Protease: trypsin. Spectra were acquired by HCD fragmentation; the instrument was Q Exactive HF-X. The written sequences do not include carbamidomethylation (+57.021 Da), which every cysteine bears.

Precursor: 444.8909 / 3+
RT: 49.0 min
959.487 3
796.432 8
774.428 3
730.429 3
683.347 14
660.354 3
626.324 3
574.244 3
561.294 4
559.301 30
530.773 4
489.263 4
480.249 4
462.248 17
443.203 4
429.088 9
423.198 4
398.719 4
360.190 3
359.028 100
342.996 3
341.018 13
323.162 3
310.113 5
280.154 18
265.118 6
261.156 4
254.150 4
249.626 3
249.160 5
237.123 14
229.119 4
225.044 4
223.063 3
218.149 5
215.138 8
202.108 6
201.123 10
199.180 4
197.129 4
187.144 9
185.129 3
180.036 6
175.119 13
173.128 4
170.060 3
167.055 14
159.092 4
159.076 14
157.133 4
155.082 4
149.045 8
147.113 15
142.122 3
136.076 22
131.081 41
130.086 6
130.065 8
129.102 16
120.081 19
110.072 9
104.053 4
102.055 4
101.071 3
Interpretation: FGHTMVTPGVMR, 0.99
Modified residues: none; Precursor error: +2.3 ppm; Bond coverage: 6 of 11; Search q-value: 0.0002; Residues whose order the peaks leave open: F1-T4, G9-M11
Peak labels: 104.053 immonium M, 110.072 immonium H, 120.081 immonium F, 175.119 y1, 254.150 internal PGV, 280.154 y5²⁺, 443.203 b4, 462.248 y4, 559.301 y5, 574.244 b5, 660.354 y6
Probable co-eluting peptide: SALTYIGHDINK (3+, m/z 444.57): 147.113 y1, 159.076 b2, 261.156 y2, 489.263 y4, 626.324 y5, 683.347 y6, 796.432 y7, 959.487 y8